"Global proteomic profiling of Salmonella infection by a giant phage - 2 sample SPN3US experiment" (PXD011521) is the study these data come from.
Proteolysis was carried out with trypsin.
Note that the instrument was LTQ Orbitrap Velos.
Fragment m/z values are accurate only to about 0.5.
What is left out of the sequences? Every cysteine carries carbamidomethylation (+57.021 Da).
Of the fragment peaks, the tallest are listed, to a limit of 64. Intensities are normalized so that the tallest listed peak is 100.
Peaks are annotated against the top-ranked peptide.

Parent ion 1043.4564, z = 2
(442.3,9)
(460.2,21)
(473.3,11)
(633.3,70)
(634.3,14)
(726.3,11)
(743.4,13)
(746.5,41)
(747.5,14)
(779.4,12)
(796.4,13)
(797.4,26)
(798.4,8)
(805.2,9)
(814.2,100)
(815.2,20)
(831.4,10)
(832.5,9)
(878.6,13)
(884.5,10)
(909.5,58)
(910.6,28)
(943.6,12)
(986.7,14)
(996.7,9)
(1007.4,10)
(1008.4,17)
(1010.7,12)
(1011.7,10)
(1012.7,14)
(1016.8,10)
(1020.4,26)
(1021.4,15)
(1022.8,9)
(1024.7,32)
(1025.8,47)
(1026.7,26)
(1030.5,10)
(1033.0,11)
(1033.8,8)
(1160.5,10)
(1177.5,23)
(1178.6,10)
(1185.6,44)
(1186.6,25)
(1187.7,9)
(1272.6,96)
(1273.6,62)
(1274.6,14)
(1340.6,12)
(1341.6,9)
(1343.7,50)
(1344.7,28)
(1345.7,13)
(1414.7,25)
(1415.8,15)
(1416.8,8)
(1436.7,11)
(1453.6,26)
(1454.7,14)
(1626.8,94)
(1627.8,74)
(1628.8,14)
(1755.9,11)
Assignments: y4 (473.3) | y5 (633.3) | y6 (746.5) | y7 (909.5) | y9 (1185.6) | y10 (1272.6) | y11 (1343.7) | y12 (1414.7) | y14 (1626.8) | y15 (1755.9) | y15++ (878.6) | y17++ (986.7) | b4 (460.2) | b7 (743.4) | b11 (1177.5) | b12 (1340.6) | b13 (1453.6) | b4-H2O (442.3) | b7-NH3 (726.3) | b8-H2O (796.4) | b8-NH3 (797.4) | b9-NH3 (884.5) | b10-H2O (1030.5) | b11-NH3 (1160.5) | b13-NH3 (1436.7) | b8 or y14++ (814.2) | y5 M+1 (634.3) | y6 M+1 (747.5) | b8-NH3 M+1 (798.4) | y7 M+1 (910.6) | b11 M+1 (1178.6) | y9 M+1 (1186.6) | y10 M+1 (1273.6) | b12 M+1 (1341.6) | y11 M+1 (1344.7) | y12 M+1 (1415.8) | b13 M+1 (1454.7) | y14 M+1 (1627.8)
Top candidate: NSEEPDAASFEYICNALR
Assignment confidence: very high, 99%
Alternatives: none found
Modified residues: only the fixed ones
Molecular formula: C88H132N24O33S
Error: -6.1 ppm
Backbone bonds with an ion: 11 of 17
Precursor neutral mass: 2084.898 Da